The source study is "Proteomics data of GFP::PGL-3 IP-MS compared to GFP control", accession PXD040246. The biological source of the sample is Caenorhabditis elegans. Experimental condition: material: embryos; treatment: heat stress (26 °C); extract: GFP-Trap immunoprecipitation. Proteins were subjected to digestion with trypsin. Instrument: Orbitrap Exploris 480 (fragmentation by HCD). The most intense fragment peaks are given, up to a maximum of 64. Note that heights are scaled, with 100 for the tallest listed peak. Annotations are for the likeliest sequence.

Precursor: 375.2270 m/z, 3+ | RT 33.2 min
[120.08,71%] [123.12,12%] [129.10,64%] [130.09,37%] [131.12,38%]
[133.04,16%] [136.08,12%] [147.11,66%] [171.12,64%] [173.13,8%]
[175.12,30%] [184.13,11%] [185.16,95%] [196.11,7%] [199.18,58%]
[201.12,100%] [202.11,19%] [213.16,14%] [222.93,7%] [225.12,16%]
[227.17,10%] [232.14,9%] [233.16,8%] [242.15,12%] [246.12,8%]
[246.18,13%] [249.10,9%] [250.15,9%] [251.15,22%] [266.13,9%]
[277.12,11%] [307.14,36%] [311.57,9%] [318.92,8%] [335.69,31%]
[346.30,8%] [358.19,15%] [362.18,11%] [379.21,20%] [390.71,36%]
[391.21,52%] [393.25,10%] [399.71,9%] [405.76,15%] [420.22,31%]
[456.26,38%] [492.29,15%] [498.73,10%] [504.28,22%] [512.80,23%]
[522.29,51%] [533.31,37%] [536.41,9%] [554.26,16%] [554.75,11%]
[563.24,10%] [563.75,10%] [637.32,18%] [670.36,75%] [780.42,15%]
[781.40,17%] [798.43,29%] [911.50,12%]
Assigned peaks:
y1+ +K	147.11
y2+ +C[Carbamidomethyl]	307.14
y3+ +L	420.22
y4+ +L	533.31
y5+ +H	670.36
y5++	335.69
y6+ +Q	798.43
y6++	399.71
y7+ +I	911.50
y7++	456.26
y8++ +I	512.80
b2+ +VI	213.16
y1-H2O+	129.10
y1-NH3+	130.09
y3-NH3++	202.11
y6-NH3+	781.40
y6-NH3++	391.21
y8-NH3++	504.28
a2+	185.16
internal-IQH	379.21
internal-IIQH	492.29
C(cam) immonium	133.04
Possible sequences:
#1 VIIQHLLC[Carbamidomethyl]K (near certain)
Mods: carbamidomethylation on C8; Bond coverage: 8 of 8; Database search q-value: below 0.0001; Source protein: Spindle assembly abnormal protein 6 (sas-6, O62479); Species: Caenorhabditis elegans; Precursor neutral mass: 1122.659 Da; Stretches of unproven order: none